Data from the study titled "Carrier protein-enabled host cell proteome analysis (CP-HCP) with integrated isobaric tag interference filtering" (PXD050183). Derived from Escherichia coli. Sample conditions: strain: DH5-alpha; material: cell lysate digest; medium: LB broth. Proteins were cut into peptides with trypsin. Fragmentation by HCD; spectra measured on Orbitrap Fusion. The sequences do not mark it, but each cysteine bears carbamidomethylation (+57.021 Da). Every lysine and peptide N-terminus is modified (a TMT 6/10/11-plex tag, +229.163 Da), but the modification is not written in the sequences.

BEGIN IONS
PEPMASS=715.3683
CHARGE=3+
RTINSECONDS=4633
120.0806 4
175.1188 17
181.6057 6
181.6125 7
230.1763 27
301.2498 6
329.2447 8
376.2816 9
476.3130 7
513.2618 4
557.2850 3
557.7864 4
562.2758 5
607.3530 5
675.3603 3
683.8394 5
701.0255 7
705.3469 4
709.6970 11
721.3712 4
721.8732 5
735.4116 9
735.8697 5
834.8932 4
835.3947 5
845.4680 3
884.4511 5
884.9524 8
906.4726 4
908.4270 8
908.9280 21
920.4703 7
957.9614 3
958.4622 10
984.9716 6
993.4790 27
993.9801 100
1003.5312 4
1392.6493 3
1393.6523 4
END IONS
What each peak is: {"175.1188": "y1+ +R", "562.2758": "y6+", "675.3603": "y7+ +I", "845.4680": "y9+ +GI", "1003.5312": "y11+ +GT", "705.3469": "y15++", "834.8932": "y17++ +MQ", "908.4270": "y18++ +F", "329.2447": "b1+ +V", "476.3130": "b2+ +F", "607.3530": "b3+ +M", "735.4116": "b4+ +Q", "1392.6493": "y15-NH3+", "709.6970": "prec-NH3+++", "120.0806": "imm(F)", "835.3947": "y17++ isotope", "1393.6523": "y15-NH3+ isotope"}
Peptide call: VFMQPASEGTGIIAGGAMR and a sodium ion in place of a proton (+21.982 Da), position not fixed by the fragments - fairly confident
Species: Escherichia coli
Precursor neutral mass: 2143.083 Da